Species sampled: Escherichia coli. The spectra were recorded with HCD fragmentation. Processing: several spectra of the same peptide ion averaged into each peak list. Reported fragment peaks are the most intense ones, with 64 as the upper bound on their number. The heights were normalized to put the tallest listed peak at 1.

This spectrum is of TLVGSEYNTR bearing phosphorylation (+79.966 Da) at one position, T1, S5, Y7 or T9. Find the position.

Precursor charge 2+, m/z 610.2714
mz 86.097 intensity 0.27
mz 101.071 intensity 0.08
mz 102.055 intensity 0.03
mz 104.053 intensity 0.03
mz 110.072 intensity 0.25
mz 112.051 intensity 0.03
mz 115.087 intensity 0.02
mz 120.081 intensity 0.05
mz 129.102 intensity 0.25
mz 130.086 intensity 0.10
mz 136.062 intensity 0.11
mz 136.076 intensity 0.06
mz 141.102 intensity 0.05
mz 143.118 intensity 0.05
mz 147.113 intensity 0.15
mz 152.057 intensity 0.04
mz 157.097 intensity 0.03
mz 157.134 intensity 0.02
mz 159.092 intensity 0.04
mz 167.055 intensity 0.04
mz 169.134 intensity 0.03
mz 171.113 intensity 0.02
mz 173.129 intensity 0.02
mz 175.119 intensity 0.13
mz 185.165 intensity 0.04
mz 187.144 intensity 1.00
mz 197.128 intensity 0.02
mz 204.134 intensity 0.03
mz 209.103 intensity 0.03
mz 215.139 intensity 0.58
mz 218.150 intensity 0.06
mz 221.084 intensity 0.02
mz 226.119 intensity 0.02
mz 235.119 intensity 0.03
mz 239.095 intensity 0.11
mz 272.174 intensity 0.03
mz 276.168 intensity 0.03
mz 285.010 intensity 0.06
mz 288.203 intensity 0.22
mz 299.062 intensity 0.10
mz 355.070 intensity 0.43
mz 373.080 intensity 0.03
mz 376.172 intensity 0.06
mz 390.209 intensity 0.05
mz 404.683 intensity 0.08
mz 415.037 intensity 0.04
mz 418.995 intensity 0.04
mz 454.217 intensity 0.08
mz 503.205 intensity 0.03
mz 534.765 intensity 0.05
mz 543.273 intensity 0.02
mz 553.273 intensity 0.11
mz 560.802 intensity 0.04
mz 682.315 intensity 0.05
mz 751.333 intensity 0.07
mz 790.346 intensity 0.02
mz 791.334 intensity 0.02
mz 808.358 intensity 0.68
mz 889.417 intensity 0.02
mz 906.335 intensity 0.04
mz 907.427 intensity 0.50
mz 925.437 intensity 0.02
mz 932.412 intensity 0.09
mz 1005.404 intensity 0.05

The site that agrees with y4 at 553.273 and y5 at 682.315 is S5 and not Y7. Supporting ion data: b2 at 215.139, y7 at 906.335 and y8 at 1005.404. Fit: S5, not T1. Fits S5, not T9: y3 at 390.209, y4 at 553.273 and y5 at 682.315. The modification is on S5: TLVGS(+79.97)EYNTR.

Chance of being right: 0.99
Peak assignments: y1 (175.119); y2 (276.168); y3 (390.209); y4 (553.273); y5 (682.315); y7 (906.335); y8 (1005.404); y8(2+) (503.205); b2 (215.139); y6-H3PO4 (751.333); y6-H3PO4(2+) (376.172); y7-H3PO4 (808.358); y7-H3PO4(2+) (404.683); y8-H3PO4 (907.427); y8-H3PO4(2+) (454.217); b2-H2O (197.128); a2 (187.144); int VG-CO (129.102); int VG (157.097); immonium L/I (86.097); immonium E (102.055); immonium Y (136.076)